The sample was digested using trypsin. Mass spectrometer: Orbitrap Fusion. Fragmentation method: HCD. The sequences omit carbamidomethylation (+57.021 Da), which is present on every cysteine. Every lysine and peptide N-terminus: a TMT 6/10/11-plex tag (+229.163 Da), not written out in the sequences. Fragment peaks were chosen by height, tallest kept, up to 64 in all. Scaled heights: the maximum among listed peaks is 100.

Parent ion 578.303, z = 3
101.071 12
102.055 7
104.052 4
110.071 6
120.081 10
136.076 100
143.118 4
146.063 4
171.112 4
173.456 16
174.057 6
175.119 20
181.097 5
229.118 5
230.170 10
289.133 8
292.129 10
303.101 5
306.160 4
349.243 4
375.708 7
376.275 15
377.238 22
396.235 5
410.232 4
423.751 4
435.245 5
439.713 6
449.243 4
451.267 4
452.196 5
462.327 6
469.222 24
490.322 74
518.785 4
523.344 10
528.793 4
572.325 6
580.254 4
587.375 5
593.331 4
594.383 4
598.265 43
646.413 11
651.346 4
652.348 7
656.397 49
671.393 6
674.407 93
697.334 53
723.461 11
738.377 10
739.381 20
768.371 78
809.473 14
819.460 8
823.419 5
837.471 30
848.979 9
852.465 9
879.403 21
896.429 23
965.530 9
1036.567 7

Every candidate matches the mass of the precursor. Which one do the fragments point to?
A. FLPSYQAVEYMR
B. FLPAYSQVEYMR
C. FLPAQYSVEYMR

Answer: A (FLPSYQAVEYMR). Matches among the b and y ions: 14 for A, 9 for B and 9 for C.

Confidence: almost certain, 99%
Fragment annotation: 136.076: imm(Y), 674.407: b(4)+, 768.371: y(6)+, 490.322: b(2)+, 697.334: y(5)+, 656.397: b(4)-H2O+, 598.265: y(4)+, 837.471: b(5)+, 469.222: y(3)+, 896.429: y(7)+, 377.238: b(1)+, 879.403: y(7)-NH3+, 175.119: y(1)+, 809.473: a(5)+, 101.071: imm(Q), 646.413: a(4)+, 120.081: imm(F), 292.129: int(YQ), 230.170: whole tag, 965.530: b(6)+, 819.460: b(5)-H2O+, 289.133: y(2)-NH3+, 102.055: imm(E), 1036.567: b(7)+, 439.713: y(7)-H2O++, 462.327: a(2)+, 229.118: int(VE), 452.196: y(3)-NH3+, 587.375: b(3)+, 306.160: y(2)+, 349.243: a(1)+, 580.254: y(4)-H2O+, 143.118: int(AV-CO), 171.112: int(AV), 104.052: imm(M)